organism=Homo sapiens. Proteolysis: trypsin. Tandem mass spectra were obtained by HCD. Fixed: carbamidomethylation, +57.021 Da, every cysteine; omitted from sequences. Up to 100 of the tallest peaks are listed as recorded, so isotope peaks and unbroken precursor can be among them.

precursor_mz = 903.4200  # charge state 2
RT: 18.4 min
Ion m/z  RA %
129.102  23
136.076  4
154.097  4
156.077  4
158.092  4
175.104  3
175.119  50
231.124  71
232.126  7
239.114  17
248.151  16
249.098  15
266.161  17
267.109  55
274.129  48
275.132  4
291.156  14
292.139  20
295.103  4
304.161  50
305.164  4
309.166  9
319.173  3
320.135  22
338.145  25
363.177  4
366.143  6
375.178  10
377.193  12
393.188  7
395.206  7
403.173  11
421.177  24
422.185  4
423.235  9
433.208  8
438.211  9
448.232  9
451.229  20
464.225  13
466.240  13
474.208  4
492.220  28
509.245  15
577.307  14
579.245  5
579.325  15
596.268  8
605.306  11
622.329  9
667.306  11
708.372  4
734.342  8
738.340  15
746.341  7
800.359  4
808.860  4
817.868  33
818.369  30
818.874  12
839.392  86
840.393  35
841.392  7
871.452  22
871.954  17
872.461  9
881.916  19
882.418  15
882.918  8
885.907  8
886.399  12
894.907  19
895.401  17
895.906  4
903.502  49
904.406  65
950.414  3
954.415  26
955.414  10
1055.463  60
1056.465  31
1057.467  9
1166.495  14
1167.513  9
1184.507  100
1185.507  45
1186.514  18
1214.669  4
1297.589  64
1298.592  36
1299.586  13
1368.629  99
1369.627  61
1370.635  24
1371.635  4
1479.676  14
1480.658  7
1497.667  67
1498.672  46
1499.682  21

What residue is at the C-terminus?
Arginine (R)

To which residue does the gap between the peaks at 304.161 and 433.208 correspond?
A residue mass of 129.043, that of glutamate (E), matches the observed gap of 129.047.

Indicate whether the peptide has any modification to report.
Yes, it carries carbamylation on the N-terminus.

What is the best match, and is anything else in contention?
(+43.01)-KHEAIETDTAAYEER, probability 0.99

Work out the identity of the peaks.
136.08 [imm Y], 158.09 [y1-NH3], 175.12 [y1], 239.11 [internal-HE-CO], 249.10 [internal-HE-H2O], 267.11 [internal-HE], 291.16 [b2-H2O], 292.14 [b2-NH3], 304.16 [y2], 305.16 [y2 M+1], 309.17 [b2], 320.14 [internal-HEA-H2O], 338.15 [internal-HEA], 433.21 [y3], 438.21 [b3], 451.23 [internal-HEAI], 492.22 [b4-NH3], 509.25 [b4], 579.25 [y4-NH3], 596.27 [y4], 605.31 [b5-NH3], 622.33 [b5], 667.31 [y5], 734.34 [b6-NH3], 738.34 [y6], 808.86 [y14-H2O²⁺], 817.87 [y14²⁺], 818.37 [y14²⁺ M+1], 818.87 [y14²⁺ M+2], 839.39 [y7], 840.39 [y7 M+1], 841.39 [y7 M+2], 894.91 [prec-NH3²⁺], 895.40 [prec-NH3²⁺ M+1], 895.91 [prec-NH3²⁺ M+2], 950.41 [b8-NH3], 954.42 [y8], 955.41 [y8 M+1], 1055.46 [y9], 1056.47 [y9 M+1], 1057.47 [y9 M+2], 1166.50 [y10-H2O], 1184.51 [y10], 1185.51 [y10 M+1], 1186.51 [y10 M+2], 1297.59 [y11], 1298.59 [y11 M+1], 1299.59 [y11 M+2], 1368.63 [y12], 1369.63 [y12 M+1], 1370.64 [y12 M+2], 1371.64 [y12 M+3], 1497.67 [y13], 1498.67 [y13 M+1], 1499.68 [y13 M+2]

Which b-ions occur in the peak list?
b2, b3, b4 and b5.

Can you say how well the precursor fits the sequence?
We calculate m/z 903.4187, so the error is +1.5 ppm.

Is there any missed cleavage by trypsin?
1 altogether: after K1.